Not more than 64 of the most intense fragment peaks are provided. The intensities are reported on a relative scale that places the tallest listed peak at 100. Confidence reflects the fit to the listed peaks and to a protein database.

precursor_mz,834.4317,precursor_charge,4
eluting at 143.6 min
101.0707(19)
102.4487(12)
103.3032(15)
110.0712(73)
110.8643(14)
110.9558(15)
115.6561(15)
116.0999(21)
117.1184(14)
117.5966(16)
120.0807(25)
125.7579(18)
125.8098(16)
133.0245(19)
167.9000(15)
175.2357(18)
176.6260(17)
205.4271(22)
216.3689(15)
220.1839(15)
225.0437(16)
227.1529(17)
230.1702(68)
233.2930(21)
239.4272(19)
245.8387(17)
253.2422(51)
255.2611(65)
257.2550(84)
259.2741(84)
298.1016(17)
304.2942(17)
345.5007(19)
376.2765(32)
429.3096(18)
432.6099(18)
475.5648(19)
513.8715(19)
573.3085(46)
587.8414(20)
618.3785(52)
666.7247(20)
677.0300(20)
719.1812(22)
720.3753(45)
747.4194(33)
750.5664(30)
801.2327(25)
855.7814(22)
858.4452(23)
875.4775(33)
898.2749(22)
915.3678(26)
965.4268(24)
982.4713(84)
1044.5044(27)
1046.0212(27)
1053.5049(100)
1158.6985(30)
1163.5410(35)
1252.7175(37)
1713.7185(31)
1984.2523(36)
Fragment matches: immonium Q = 101.0707, immonium H = 110.0712, immonium F = 120.0807, tag ion = 230.1702, y1 = 376.2765, b3 = 573.3085, y3 = 618.3785, b4 = 720.3753, y4 = 747.4194, y5-17 = 858.4452, y5 = 875.4775, b6 = 982.4713, b7 = 1053.5049
Top candidate: [TMT6plex]-EVDFFDAHTEDK[TMT6plex]EPDLIQENQK[TMT6plex]
Reliability: 90%
Molecular formula: C139[13C]12H231N32[15N]3O49; Theoretical neutral mass: 3333.6974 Da; Precursor mass error: +0.1 ppm; Cleavages seen: 8 of 21; Taxon: Mytilus galloprovincialis

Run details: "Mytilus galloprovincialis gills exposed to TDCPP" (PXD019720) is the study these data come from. Organism(s): Mytilus galloprovincialis. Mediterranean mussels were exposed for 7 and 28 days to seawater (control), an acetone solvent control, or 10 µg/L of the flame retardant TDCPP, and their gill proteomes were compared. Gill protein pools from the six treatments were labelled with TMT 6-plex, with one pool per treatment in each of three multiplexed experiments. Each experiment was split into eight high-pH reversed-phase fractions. Conditions of this sample: run type: fraction series; material: gills; mixed conditions: control, solvent control (acetone) and TDCPP 10 µg/L at 7 and 28 days; extract: high pH reversed-phase peptide fraction; fraction: fraction 3. Proteins were proteolysed with trypsin. MS used: LTQ Orbitrap Elite.